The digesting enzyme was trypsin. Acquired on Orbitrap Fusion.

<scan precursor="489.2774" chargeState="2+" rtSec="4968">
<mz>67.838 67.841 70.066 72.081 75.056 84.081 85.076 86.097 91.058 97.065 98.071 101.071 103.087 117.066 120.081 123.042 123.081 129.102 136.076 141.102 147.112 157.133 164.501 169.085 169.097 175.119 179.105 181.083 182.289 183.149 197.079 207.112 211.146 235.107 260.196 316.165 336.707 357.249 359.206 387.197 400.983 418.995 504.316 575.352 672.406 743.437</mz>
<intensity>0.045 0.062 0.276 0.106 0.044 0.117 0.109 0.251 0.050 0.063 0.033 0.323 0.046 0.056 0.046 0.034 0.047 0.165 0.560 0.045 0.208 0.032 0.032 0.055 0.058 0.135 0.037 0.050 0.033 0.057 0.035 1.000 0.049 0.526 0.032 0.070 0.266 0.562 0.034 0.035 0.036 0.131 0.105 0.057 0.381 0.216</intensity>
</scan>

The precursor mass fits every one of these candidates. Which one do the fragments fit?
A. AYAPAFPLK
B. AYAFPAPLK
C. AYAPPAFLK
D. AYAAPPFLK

A
Counting the matched b and y ions gives 9 for A, 7 for B, 7 for C and 7 for D.

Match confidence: 0.99
Ions assigned: 70.07 P immonium, 84.08 K-NH3 immonium, 86.10 L/I immonium, 120.08 F immonium, 129.10 y1-H2O, 136.08 Y immonium, 141.10 internal AP-CO, 147.11 y1, 169.10 internal AP, 207.11 a2, 235.11 b2, 260.20 y2, 316.17 internal PAF, 336.71 y6++, 357.25 y3, 504.32 y4, 575.35 y5, 672.41 y6, 743.44 y7